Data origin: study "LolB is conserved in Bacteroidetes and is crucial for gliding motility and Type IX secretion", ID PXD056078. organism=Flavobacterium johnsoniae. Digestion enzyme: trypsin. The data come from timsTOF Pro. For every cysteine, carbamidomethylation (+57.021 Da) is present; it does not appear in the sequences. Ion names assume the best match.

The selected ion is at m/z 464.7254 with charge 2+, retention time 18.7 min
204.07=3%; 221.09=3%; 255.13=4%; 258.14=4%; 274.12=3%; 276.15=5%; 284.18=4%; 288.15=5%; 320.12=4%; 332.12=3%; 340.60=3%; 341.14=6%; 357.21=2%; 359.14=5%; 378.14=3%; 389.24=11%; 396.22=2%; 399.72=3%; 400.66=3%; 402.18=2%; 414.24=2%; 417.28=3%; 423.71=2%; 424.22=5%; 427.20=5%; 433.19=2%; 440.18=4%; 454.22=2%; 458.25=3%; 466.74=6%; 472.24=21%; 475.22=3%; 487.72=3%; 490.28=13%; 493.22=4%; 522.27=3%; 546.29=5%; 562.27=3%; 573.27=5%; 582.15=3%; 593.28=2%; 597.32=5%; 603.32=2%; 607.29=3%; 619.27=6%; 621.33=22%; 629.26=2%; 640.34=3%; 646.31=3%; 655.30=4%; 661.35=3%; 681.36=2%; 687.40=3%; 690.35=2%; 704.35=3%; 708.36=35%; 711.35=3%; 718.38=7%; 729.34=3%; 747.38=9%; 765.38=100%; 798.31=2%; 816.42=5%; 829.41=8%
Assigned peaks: b2 221.09, y2-H2O 258.14, y3 389.24, int MTIE 475.22, y4 490.28, y5-H2O 603.32, y5 621.33, y6-H2O 690.35, y6 708.36, y7-H2O 747.38, y7 765.38
Rank 1: YGSMTIEK
Confidence: very high
Formula: C40H65N9O14S
Error: -1.0 ppm
Matched intensity: 50%
Bond coverage: 5 of 7
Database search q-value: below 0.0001
Source protein: Ferrochelatase (hemH, A0A1J7BUK0)
Location: 97-104
Species: Flavobacterium johnsoniae
Neutral mass: 927.436 Da